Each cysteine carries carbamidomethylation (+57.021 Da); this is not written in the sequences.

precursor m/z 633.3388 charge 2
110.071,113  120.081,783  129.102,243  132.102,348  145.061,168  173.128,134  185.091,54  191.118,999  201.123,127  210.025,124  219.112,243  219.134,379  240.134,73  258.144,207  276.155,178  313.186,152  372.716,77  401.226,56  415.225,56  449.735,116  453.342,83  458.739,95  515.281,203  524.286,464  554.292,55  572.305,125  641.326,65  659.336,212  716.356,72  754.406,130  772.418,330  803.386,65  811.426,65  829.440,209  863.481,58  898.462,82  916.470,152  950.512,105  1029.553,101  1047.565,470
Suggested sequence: AFPSKTSASIGSL
Assignment confidence: near certain, 99%
PTMs: none
Formula: C56H92N14O19
Explained intensity: 51%
From protein: Myelin proteolipid protein (PLP1, P60201)
Specificity: one end was not made by the enzyme
Order not shown by the fragments: A1-F2, K5-I10
Marked peaks: 132.10 y1; 219.13 y2; 276.16 y3; 863.48 y9; 950.51 y10; 219.11 b2; 201.12 y2-H2O; 258.14 y3-H2O; 191.12 a2; 145.06 int. GS; 185.09 int. PS; 313.19 int. PSK; 572.31 int. PSKTSA; 120.08 imm F

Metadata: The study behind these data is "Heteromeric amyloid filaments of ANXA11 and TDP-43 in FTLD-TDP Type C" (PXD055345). Sample species: Homo sapiens. Conditions of this sample: material: prefrontal cortex, sarkosyl-insoluble filament extract; clinical group: FTLD-TDP type C; extract: sarkosyl-insoluble, chymotrypsin digest; fraction: 4. For digestion, chymotrypsin was used. Fragmentation: HCD; instrument: Q Exactive Plus.